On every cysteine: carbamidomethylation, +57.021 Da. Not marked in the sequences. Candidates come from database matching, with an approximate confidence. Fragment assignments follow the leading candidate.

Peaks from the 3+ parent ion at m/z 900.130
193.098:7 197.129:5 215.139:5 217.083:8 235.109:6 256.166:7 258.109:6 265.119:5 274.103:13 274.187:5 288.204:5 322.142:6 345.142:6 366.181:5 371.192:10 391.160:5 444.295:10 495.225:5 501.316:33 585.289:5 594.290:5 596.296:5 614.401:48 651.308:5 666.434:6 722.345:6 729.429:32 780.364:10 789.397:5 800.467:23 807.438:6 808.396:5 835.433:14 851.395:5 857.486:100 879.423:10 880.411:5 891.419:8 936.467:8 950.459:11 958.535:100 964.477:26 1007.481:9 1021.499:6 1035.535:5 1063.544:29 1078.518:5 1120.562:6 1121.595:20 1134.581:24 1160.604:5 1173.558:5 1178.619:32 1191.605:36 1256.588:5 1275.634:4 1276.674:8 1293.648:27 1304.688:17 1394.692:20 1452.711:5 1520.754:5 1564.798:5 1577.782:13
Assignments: y2 (274.187), y4 (444.295), y5 (501.316), y6 (614.401), y7 (729.429), y8 (800.467), y9 (857.486), y10 (958.535), y11 (1121.595), y12 (1178.619), y13 (1293.648), y14 (1394.692), y16 (1564.798), b3 (256.166), b4 (371.192), b6 (585.289), b8 (835.433), b9 (964.477), b10 (1063.544), b11 (1134.581), b12 (1191.605), b13 (1304.688), b15 (1520.754), b16 (1577.782), b16^2 (789.397), y12-H2O (1160.604), y13-H2O (1275.634), a8 (807.438), internal LT-H2O (197.129), internal LT (215.139), internal TD (217.083), internal AAD (258.109), internal YT (265.119), internal TDG (274.103), internal GYT (322.142), internal TGAD (345.142)
Ranking: {"LAADVDLHEVAGLTDGYTGADLGGLVR": "99%"}
PTMs: none | Theoretical neutral mass: 2697.3610 Da | Matched intensity: 80% | Bond coverage: 20 of 26 | Species: Bombyx mori | Observed mass: 2697.368 Da | Stretches of unproven order: L1-A3, V5-D6, L7-H8, G24-L25, V26-R27

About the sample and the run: Source organism: Bombyx mori. The sample: material: whole animal; time: pupa, day 3 post-pupation; stage: pupa. The enzyme used for digestion was trypsin. Precursors were fragmented using HCD; instrument: Orbitrap Exploris 480.